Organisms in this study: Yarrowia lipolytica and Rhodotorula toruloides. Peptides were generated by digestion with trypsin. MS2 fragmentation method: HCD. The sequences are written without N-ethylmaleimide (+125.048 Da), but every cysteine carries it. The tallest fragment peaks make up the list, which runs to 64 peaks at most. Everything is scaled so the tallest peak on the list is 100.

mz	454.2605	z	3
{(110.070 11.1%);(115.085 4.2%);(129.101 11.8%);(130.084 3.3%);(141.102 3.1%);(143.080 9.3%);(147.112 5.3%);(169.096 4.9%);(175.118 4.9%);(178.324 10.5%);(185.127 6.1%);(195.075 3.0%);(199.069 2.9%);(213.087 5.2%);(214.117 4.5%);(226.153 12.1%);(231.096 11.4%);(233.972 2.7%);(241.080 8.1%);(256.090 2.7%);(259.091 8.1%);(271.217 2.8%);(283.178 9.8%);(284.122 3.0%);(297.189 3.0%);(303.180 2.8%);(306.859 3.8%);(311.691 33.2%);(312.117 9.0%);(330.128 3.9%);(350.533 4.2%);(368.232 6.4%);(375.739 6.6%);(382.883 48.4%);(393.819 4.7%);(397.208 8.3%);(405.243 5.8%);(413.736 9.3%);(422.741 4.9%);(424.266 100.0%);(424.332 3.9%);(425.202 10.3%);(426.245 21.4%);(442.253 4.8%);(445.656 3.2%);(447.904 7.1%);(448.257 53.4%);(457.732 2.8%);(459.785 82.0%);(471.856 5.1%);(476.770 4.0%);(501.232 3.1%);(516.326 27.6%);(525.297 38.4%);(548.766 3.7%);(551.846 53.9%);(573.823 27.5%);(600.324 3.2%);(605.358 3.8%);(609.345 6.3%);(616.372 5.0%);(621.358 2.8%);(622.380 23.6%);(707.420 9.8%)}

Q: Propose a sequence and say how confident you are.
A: EEALAPKPPRPR
Conf.: almost certain

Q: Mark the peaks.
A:
| m/z | ion |
|---|---|
| 424.266 | y7^2 |
| 459.785 | y8^2 |
| 551.846 | y10^2 |
| 448.257 | parent-H2O^3 |
| 311.691 | y5^2 |
| 516.326 | y9^2 |
| 622.380 | y5 |
| 226.153 | internal-PK |
| 231.096 | a2 |
| 425.202 | b4-H2O |
| 312.117 | b3-H2O |
| 241.080 | b2-H2O |
| 259.091 | b2 |
| 375.739 | y6^2 |
| 368.232 | y10^3 |
| 185.127 | internal-AL |
| 616.372 | y11^2 |
| 175.118 | y1 |
| 169.096 | internal-AP |
| 330.128 | b3 |
| 605.358 | y5-NH3 |
| 141.102 | internal-AP-CO |
| 297.189 | internal-APK |
| 303.180 | y5-NH3^2 |